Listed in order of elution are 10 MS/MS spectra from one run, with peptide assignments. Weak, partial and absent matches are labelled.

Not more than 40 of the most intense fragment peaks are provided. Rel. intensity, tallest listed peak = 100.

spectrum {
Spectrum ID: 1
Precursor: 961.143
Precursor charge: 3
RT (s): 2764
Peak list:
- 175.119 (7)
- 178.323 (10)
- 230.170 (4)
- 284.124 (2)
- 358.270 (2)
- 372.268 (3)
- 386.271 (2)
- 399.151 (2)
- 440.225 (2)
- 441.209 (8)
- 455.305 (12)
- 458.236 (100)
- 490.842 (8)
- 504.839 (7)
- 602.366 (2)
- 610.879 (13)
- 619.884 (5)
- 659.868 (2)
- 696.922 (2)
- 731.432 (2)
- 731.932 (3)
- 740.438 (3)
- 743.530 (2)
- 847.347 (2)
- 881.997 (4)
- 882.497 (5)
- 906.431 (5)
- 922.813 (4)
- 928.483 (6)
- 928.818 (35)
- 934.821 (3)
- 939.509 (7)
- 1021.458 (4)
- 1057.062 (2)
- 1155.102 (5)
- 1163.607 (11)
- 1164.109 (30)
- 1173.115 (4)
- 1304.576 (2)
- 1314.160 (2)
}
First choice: [TMT6plex]-RK[TMT6plex]PS[Phospho]VPDTASPADDSFVDPGER
Estimated confidence: very strong, 99%
Molecular formula: C115[13C]8H196N31[15N]2O44P
Matched intensity: 64%
Organism: Mus musculus
Stretches of unproven order: P3-D7, T8-S10, P11-D13, S15-D18, P19-E21
Labelled peaks:
ion	m/z
y1	175.119
intact tag	230.170
int PAD	284.124
b2++	372.268
b1	386.271
int PADD	399.151
y4-H2O	440.225
y4-NH3	441.209
b4-H3PO4++	455.305
y4	458.236
b5-H3PO4++	504.839
b7-H3PO4++	610.879
b7++	659.868
b9-H3PO4++	696.922
b10-H3PO4++	740.438
b2	743.530
b13-H3PO4++	881.997
b13-H3PO4++ 13C	882.497
y8	906.431
prec-H3PO4+++	928.483
b14-H3PO4++	939.509
y9	1021.458
b18-H3PO4++	1163.607
y12	1304.576

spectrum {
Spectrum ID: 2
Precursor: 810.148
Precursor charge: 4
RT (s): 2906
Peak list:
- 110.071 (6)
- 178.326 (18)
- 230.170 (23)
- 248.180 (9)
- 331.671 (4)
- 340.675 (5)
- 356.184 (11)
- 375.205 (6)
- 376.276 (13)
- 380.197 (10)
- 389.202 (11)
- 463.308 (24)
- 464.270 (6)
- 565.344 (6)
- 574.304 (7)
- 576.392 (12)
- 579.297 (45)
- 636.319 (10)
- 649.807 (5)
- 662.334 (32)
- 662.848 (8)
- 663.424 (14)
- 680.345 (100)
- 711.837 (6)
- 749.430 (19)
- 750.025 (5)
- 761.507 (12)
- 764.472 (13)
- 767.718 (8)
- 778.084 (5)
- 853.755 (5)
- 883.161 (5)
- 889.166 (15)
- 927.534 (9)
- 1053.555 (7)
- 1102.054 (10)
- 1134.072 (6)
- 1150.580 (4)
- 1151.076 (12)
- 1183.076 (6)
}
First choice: [TMT6plex]-SFDTPPPPM[Oxidation]DEK[TMT6plex]HNY[Phospho]YTSISK[TMT6plex]
Estimated confidence: moderate, 80%
Not ruled out: something unlisted, very weak, 20%
Labelled peaks:
ion	m/z
immonium H	110.071
intact tag	230.170
y1	376.276
int TSIS	389.202
y2	463.308
b2	464.270
y3	576.392
b3	579.297
b4-H2O	662.334
y4	663.424
b4	680.345
y5	764.472
y6	927.534

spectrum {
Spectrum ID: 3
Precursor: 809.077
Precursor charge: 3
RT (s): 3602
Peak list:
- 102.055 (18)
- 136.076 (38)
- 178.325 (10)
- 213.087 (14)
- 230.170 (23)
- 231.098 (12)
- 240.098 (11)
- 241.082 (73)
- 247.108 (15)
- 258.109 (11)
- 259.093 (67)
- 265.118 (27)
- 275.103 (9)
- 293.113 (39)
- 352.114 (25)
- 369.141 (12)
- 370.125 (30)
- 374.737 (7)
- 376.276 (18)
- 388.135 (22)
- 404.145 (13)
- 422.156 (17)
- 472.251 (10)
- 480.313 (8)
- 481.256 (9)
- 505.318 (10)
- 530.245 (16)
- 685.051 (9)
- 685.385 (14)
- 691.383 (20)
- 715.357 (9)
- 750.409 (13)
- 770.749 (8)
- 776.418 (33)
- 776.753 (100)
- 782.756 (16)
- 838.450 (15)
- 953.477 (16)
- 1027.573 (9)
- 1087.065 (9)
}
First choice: [TMT6plex]-NQENISSVLYSDS[Phospho]FRK[TMT6plex]
Estimated confidence: weak, 55%
Not ruled out: [TMT6plex]-NQENIS[Phospho]SVLYSDSFRK[TMT6plex], very weak, 15%; [TMT6plex]-NQENISS[Phospho]VLYSDSFRK[TMT6plex], very weak, 10%; something unlisted, very weak, 20%
Too few site-determining ions to place the modification firmly.
Labelled peaks (best match):
ion	m/z
immonium E	102.055
immonium Y	136.076
intact tag	230.170
y4-H3PO4++	374.737
y1	376.276
b4	715.357
y11-H3PO4++	750.409
prec-H3PO4+++	776.418

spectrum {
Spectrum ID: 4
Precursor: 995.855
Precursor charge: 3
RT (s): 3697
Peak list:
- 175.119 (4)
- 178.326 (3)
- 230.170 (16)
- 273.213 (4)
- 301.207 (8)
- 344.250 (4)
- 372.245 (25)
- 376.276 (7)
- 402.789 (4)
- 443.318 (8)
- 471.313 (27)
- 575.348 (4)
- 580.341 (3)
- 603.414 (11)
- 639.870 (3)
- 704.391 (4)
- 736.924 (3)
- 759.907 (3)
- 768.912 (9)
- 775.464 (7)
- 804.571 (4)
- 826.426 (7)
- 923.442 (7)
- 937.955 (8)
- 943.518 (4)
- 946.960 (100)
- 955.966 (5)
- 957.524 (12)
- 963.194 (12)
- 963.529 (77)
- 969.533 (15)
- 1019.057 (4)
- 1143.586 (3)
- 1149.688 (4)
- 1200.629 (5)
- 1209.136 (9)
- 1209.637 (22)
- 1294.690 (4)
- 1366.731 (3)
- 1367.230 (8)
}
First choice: [TMT6plex]-AAVPS[Phospho]GASTGIYEALELRDGDK[TMT6plex]AR
Estimated confidence: weak, 50%
Not ruled out: [TMT6plex]-AAVPSGAS[Phospho]TGIYEALELRDGDK[TMT6plex]AR, very weak, 25%; [TMT6plex]-AAVPSGAST[Phospho]GIYEALELRDGDK[TMT6plex]AR, very weak, 10%; something unlisted, very weak, 15%
Too few site-determining ions to place the modification firmly.
Organism: Mus musculus
Labelled peaks (best match):
ion	m/z
y1	175.119
intact tag	230.170
a1	273.213
b1	301.207
a2	344.250
b2	372.245
a3	443.318
b3	471.313
y8++	580.341
y3	603.414
y11++	736.924
y5	775.464
prec-H3PO4+++	963.194
y21-H3PO4++	1209.136
y21-H3PO4++ 13C	1209.637

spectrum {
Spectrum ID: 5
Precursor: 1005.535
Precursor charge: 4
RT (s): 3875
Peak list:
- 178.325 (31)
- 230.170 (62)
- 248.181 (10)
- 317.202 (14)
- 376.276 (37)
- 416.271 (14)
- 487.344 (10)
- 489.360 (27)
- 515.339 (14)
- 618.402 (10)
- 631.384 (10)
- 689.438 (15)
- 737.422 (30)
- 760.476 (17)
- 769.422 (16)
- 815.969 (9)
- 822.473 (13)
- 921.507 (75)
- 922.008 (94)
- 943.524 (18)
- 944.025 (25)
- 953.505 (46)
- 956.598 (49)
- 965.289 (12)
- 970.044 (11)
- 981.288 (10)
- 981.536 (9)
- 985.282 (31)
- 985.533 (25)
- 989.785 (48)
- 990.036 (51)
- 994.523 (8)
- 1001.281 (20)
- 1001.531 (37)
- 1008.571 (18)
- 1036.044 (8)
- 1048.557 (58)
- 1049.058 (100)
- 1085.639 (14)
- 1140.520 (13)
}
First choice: [TMT6plex]-SVVLM[Oxidation]SHLGRPDGVPMPDK[TMT6plex]Y[Phospho]SLEPVAAELK[TMT6plex]
Estimated confidence: weak, 60%
Not ruled out: [TMT6plex]-SVVLM[Oxidation]SHLGRPDGVPMPDK[TMT6plex]YS[Phospho]LEPVAAELK[TMT6plex], very weak, 25%; something unlisted, very weak, 15%
Too few site-determining ions to place the modification firmly.
Organism: Mus musculus
Labelled peaks (best match):
ion	m/z
intact tag	230.170
b1	317.202
y1	376.276
b2	416.271
a3	487.344
y2	489.360
b3	515.339
y3	618.402
y4	689.438
y5	760.476
b12++	769.422
y12++	943.524
y12++ 13C	944.025
y7	956.598
b7-H2O	981.536
prec-NH3++++	1001.281
b17-NH3++	1001.531
y8	1085.639

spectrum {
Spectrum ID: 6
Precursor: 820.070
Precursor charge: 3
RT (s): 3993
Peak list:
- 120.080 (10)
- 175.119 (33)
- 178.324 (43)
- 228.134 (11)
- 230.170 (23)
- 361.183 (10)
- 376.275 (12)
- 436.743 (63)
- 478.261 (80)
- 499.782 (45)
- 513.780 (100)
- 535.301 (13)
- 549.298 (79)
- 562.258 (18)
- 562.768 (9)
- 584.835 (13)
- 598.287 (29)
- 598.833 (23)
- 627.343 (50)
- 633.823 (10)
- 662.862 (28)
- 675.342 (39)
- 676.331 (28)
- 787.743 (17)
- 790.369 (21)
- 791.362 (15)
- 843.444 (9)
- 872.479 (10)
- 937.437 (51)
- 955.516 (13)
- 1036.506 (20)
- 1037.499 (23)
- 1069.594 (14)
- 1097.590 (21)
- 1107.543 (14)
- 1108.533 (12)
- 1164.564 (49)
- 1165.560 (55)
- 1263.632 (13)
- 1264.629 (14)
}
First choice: [TMT6plex]-RGTGGVDT[Phospho]AAVGAVFDISNADR
Estimated confidence: very strong, 99%
Molecular formula: C97[13C]4H166N30[15N]O38P
Matched intensity: 81%
Organism: Mus musculus
Stretches of unproven order: R1-D7, T8-A9, S18-N19, A20-D21
Labelled peaks:
ion	m/z
immonium F	120.080
y1	175.119
int AVG	228.134
intact tag	230.170
y3	361.183
b7++	436.743
b8-H3PO4++	478.261
b9-H3PO4++	513.780
b10-H3PO4++	549.298
y5	562.258
b9++	562.768
b10++	598.287
b11-H3PO4++	598.833
b12-H3PO4++	627.343
b13-H3PO4++	662.862
y6	675.342
b12++	676.331
y7	790.369
b16-H3PO4++	843.444
b7	872.479
y8	937.437
b8-H3PO4	955.516
y9	1036.506
b10-H3PO4	1097.590
y10	1107.543
y11	1164.564
y11 13C	1165.560
y12	1263.632
y12 13C	1264.629

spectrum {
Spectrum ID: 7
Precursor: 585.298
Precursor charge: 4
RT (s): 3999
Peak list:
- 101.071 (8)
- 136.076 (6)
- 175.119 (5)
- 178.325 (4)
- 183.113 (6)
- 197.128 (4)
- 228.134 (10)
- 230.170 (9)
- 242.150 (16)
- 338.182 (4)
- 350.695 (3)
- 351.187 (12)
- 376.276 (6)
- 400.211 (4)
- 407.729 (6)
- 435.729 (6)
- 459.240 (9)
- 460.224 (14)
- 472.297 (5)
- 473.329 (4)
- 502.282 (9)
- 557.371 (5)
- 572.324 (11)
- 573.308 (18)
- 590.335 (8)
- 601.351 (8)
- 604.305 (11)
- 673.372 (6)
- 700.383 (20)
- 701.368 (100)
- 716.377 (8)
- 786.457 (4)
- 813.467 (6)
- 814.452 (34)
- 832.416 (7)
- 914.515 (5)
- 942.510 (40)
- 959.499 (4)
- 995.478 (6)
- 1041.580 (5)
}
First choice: [TMT6plex]-GTGGVDTAAVADVYDISNIDR
Estimated confidence: strong, 90%
Molecular formula: C96[13C]4H161N26[15N]O37
Matched intensity: 16%
Organism: Mus musculus
Stretches of unproven order: G1-G4, T7-A9, V10-V13, D15-I16, S17-D20
Labelled peaks:
ion	m/z
immonium Y	136.076
y1	175.119
intact tag	230.170
b4	502.282
b5	601.351
y5	604.305
b6	716.377
y7	832.416
b9	959.499
y8	995.478

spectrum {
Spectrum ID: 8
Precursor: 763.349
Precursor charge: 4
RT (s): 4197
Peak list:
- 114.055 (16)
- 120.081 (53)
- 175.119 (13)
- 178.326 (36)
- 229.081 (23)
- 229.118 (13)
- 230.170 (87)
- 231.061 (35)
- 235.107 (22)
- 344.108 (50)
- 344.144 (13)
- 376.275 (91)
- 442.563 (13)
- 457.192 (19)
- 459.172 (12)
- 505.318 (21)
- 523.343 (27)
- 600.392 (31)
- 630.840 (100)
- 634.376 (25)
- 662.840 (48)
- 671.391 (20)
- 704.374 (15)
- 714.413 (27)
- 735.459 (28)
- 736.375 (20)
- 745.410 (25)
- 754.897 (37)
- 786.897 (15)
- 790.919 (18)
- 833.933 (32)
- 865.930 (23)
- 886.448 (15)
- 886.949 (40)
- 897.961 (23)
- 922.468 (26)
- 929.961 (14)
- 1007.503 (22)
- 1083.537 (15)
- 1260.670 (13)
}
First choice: [Acetyl]-ADDLDFETGDAGASATFPM[Oxidation]QC[Methylthio]SALRK[TMT6plex]
Estimated confidence: strong, 90%
Molecular formula: C125[13C]4H201N32[15N]O46S3
Matched intensity: 60%
Stretches of unproven order: D5-A11, G12-A13, S14-A15, P18-R25
Labelled peaks:
ion	m/z
b1	114.055
immonium F	120.081
b2	229.081
intact tag	230.170
b3	344.108
int DDL	344.144
y1	376.275
b4	457.192
int DDLD	459.172
y9-CH4SO++	630.840
y9++	662.840
y10-CH4SO++	704.374
y10++	736.375
y11-CH4SO++	754.897
y11++	786.897
y13-CH4SO++	833.933
y13++	865.930
y15-CH4SO++	897.961
y15++	929.961
y9-CH4SO	1260.670

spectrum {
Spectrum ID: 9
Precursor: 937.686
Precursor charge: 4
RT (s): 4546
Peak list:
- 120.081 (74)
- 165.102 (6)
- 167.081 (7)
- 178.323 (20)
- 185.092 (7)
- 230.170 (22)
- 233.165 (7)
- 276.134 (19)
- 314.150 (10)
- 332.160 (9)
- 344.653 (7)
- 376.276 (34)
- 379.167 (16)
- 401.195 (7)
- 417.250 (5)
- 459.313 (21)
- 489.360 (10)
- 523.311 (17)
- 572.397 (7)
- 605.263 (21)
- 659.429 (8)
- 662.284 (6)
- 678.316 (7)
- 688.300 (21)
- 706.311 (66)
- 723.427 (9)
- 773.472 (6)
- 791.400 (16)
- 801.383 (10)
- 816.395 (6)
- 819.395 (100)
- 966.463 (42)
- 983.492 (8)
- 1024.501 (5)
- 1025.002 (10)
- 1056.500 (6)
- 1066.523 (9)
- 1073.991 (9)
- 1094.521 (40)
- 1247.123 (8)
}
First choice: [TMT6plex]-C[Methylthio]PETLFQPSFIGM[Oxidation]ES[Phospho]AGIHETTYNSIM[Oxidation]K[TMT6plex]
Estimated confidence: very weak, 35%
Not ruled out: [TMT6plex]-C[Methylthio]PETLFQPSFIGM[Oxidation]ESAGIHET[Phospho]TYNSIM[Oxidation]K[TMT6plex], very weak, 20%; [TMT6plex]-C[Methylthio]PETLFQPSFIGM[Oxidation]ESAGIHETT[Phospho]YNSIM[Oxidation]K[TMT6plex], very weak, 15%; [TMT6plex]-C[Methylthio]PETLFQPSFIGM[Oxidation]ESAGIHETTY[Phospho]NSIM[Oxidation]K[TMT6plex], very weak, 10%; something unlisted, very weak, 20%
Too few site-determining ions to place the modification firmly.
Labelled peaks (best match):
ion	m/z
immonium F	120.081
int PS-H2O	167.081
int PS	185.092
intact tag	230.170
int FQ	276.134
int PSF-H2O	314.150
int PSF	332.160
y1	376.276
b1	379.167
y2-CH4SO	459.313
y2	523.311
y3-CH4SO	572.397
b3	605.263
y4-CH4SO	659.429
a4	678.316
b4-H2O	688.300
b4	706.311
y4	723.427
y5-CH4SO	773.472
a5	791.400
b5-H2O	801.383
b5	819.395
b6	966.463
y17-H3PO4++	1056.500
a7	1066.523
b7	1094.521

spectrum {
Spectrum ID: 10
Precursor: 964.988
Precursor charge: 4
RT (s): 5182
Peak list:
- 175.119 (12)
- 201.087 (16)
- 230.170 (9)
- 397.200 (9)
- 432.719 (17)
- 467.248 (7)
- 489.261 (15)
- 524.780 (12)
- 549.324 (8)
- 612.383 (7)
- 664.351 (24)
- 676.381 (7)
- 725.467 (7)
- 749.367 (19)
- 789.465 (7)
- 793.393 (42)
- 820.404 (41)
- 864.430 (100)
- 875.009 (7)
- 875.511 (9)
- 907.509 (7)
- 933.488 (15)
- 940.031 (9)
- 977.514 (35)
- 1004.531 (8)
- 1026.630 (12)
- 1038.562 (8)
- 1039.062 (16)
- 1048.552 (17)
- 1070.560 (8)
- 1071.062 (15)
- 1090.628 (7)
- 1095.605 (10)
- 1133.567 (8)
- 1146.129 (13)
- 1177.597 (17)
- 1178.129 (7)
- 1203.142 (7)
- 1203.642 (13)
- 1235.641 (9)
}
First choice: [TMT6plex]-TAFDEAIAELDTLSEES[Phospho]YK[TMT6plex]DSTLIM[Oxidation]QLLR
Estimated confidence: weak, 40%
Not ruled out: [TMT6plex]-TAFDEAIAELDTLS[Phospho]EESYK[TMT6plex]DSTLIM[Oxidation]QLLR, very weak, 35%; [TMT6plex]-TAFDEAIAELDTLSEESY[Phospho]K[TMT6plex]DSTLIM[Oxidation]QLLR, very weak, 10%; something unlisted, very weak, 15%
Too few site-determining ions to place the modification firmly.
Organism: Mus musculus
Labelled peaks (best match):
ion	m/z
y1	175.119
int EA	201.087
intact tag	230.170
b3	549.324
y5-CH4SO	612.383
b4	664.351
y5	676.381
y6-CH4SO	725.467
y6	789.465
b5	793.393
b6	864.430
b7	977.514
y9-CH4SO	1026.630
b8	1048.552
y16-H3PO4++	1070.560
y16-H3PO4++ 13C	1071.062
y9	1090.628
b9	1177.597

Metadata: The sample was prepared from Mus musculus. Experimental condition: strain: C57BL/6J; material: quadriceps muscle; extract: TiO2 phosphopeptide enrichment (acetyl-lysine flow-through); sex: male; mixed groups: young, aged, aged + Corylin, pooled reference. The enzyme used for digestion was trypsin. The measurements were made on Orbitrap Fusion Lumos.